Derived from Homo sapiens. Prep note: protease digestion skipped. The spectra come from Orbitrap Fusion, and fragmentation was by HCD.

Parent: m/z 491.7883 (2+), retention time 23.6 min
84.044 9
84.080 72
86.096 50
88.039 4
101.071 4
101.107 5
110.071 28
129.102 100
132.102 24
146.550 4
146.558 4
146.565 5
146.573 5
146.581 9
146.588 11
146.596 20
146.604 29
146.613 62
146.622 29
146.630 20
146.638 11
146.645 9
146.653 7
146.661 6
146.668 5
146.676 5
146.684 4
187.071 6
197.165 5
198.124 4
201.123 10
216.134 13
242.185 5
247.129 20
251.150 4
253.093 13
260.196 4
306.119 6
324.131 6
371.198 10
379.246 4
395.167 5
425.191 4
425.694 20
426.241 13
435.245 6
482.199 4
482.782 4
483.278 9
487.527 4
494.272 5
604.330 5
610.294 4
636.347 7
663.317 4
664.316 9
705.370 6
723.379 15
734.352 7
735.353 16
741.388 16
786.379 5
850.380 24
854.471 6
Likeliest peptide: KLHDAASKL
Estimated confidence: firm, 99%
PTMs: none; Precursor mass error: +1.3 ppm; Bond coverage: 7 of 8; From protein: Kinesin-like protein KIF11 (KIF11, P52732); Organism: Homo sapiens; Measured neutral mass: 981.562 Da
Peak annotations: 84.080 is imm(K-NH3) | 86.096 is imm(L/I) | 88.039 is imm(D) | 101.107 is a(1) | 110.071 is imm(H) | 132.102 is y(1) | 201.123 is y(4)-NH3++ | 242.185 is b(2) | 260.196 is y(2) | 324.131 is internal HDA | 371.198 is y(7)++ | 379.246 is b(3) | 395.167 is internal HDAA | 426.241 is b(8)++ | 482.782 is precursor-H2O++ | 483.278 is precursor-NH3++ | 494.272 is b(4) | 604.330 is y(6) | 636.347 is b(6) | 705.370 is b(7)-H2O | 723.379 is b(7) | 741.388 is y(7) | 854.471 is y(8)